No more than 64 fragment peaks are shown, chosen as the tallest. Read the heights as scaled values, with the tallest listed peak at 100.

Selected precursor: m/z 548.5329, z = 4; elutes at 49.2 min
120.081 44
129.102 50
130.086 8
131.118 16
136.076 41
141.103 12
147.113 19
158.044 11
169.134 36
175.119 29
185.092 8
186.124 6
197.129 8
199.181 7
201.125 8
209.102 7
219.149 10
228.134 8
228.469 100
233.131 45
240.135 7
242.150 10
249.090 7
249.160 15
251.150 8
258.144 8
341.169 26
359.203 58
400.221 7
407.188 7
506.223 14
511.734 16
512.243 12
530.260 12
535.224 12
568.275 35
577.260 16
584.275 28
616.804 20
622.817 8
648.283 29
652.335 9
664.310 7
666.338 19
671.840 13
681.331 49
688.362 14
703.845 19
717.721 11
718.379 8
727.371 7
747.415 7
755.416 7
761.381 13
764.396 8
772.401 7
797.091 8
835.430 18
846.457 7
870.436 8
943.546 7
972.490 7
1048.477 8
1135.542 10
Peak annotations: y1 = 175.119; b2 = 209.102; y4 = 506.223; b9++ = 511.734; b10++ = 568.275; y5 = 577.260; b11++ = 616.804; y6 = 648.283; b12++ = 666.338; y7 = 761.381; b14++ = 772.401; b10 = 1135.542
Proposed peptides:
- HAVDGRQEEIPVVIAASEDR	99%
Chemical formula: C92H151N29O33
Intensity explained: 19%
Cleavages seen: 10 of 19
Measured neutral mass: 2190.102 Da
Order not fixed by the main ion series: H1-A2, V3-E9, S17-D19

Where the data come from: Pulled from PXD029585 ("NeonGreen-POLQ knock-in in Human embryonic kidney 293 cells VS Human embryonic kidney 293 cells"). Material from Homo sapiens was analysed. The sample: strain: HEK-293T; material: nuclear extract; extract: mNeonGreen-Trap immunoprecipitation. The digesting enzyme was trypsin. Spectra from Orbitrap Exploris 480, fragmentation method HCD.